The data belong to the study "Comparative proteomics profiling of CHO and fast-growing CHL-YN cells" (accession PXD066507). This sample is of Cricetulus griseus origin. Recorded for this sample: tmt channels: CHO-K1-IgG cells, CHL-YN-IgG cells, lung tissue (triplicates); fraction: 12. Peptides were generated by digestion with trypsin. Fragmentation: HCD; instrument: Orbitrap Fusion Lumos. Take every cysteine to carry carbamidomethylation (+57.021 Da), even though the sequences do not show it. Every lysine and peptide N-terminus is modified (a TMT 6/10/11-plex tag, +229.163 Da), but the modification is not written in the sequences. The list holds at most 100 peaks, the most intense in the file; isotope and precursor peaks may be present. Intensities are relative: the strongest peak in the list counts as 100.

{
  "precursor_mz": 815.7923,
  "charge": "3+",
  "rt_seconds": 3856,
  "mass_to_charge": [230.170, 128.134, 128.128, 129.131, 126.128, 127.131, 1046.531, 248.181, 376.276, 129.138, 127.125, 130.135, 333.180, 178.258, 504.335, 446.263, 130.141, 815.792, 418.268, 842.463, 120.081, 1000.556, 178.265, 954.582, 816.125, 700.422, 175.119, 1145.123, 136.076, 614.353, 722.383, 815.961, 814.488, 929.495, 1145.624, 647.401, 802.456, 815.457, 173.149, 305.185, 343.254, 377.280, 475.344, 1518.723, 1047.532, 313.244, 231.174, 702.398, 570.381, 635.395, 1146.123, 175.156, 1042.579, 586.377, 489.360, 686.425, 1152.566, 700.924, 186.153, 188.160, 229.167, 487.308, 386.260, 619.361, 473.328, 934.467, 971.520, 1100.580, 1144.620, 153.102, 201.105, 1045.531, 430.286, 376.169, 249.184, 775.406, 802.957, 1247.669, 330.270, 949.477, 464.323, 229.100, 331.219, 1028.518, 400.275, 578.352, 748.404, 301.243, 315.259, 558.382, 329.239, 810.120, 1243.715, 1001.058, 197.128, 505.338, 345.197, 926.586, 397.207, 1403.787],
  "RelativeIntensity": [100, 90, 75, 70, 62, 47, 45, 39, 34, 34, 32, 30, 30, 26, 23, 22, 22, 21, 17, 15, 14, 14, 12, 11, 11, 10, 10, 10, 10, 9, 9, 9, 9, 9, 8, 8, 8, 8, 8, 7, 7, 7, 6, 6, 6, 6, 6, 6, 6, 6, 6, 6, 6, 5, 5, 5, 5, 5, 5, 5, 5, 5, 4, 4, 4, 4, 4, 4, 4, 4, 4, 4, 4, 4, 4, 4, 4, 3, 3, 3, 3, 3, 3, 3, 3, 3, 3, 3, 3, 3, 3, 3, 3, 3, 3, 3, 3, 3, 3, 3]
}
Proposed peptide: LINKPGPDAFPDYGDVLR (confident)
Mass error: +3.3 ppm
Share of listed intensity explained: 56%
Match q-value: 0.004
Precursor neutral mass: 2444.355 Da
Residues the ladder does not order: I2-N3, P5-D8, A9-F10, P11-D12, Y13-L17
Peak annotations:
m/z 175.119: y1+
m/z 722.383: y6+
m/z 934.467: y8+
m/z 1152.566: y10+
m/z 1518.723: y14+
m/z 343.254: b1+
m/z 570.381: b3+
m/z 464.323: b4++
m/z 647.401: b8++
m/z 929.495: y15-H2O++
m/z 504.335: b5-NH3++
m/z 315.259: a1+
m/z 810.120: p-NH3+++
m/z 815.792: p+++
m/z 120.081: immonium F
m/z 136.076: immonium Y
m/z 230.170: tag ion
m/z 126.128: reporter ion
m/z 127.125: reporter ion
m/z 127.131: reporter ion
m/z 128.128: reporter ion
m/z 128.134: reporter ion
m/z 129.131: reporter ion
m/z 129.138: reporter ion
m/z 130.135: reporter ion
m/z 130.141: reporter ion
m/z 231.174: tag ion iso1
m/z 816.125: p+++ iso1